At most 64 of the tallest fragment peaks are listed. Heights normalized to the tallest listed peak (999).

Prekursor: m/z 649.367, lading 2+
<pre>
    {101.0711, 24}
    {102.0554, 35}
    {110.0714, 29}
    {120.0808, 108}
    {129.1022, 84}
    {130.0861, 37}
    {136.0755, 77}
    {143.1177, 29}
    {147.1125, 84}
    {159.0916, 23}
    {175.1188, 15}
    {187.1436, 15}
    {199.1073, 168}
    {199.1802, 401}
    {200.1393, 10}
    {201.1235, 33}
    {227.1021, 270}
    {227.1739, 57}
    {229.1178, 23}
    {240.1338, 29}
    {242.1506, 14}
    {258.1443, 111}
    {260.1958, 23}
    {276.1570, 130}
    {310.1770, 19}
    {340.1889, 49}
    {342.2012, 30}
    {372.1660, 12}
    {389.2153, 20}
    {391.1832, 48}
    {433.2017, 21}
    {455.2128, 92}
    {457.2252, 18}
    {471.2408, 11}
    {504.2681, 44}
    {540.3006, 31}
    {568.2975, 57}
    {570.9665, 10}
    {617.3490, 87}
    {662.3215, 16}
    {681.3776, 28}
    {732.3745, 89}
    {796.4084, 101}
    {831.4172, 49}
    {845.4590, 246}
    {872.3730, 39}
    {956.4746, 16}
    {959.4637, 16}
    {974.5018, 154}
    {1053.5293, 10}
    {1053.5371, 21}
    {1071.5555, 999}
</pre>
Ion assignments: {"102.0554": "Imm-E", "129.1022": "y1-18", "130.0861": "y1-17", "147.1125": "y1", "199.1073": "internal PE-28", "199.1802": "a2", "201.1235": "internal LD-28", "227.1021": "internal PE", "227.1739": "b2", "229.1178": "internal LD", "258.1443": "y2-18", "276.1570": "y2", "340.1889": "internal IPE", "342.2012": "internal LDL", "391.1832": "y3", "455.2128": "internal PELD", "457.2252": "internal DLLD", "471.2408": "internal ELDL", "504.2681": "y4", "568.2975": "internal PELDL", "617.3490": "y5", "681.3776": "b6", "732.3745": "y6", "845.4590": "y7", "974.5018": "y8", "1053.5371": "y9-18", "1071.5555": "y9"}
Best match: LIPELDLLDEK [0.99]
Mods: none
Backbone bonds with an ion: 9 of 10
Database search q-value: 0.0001
Organism: Danio rerio
Measured neutral mass: 1296.719 Da
Residues the ladder does not order: none

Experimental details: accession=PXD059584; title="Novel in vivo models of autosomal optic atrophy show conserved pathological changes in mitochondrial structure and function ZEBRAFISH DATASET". Source species: Danio rerio. Sample details: material: larval heads. Protease: trypsin. The experiment used Q Exactive as its mass spectrometer. Peaks come from MaxQuant's processed lists, in which most multiply charged fragments are given as 1+.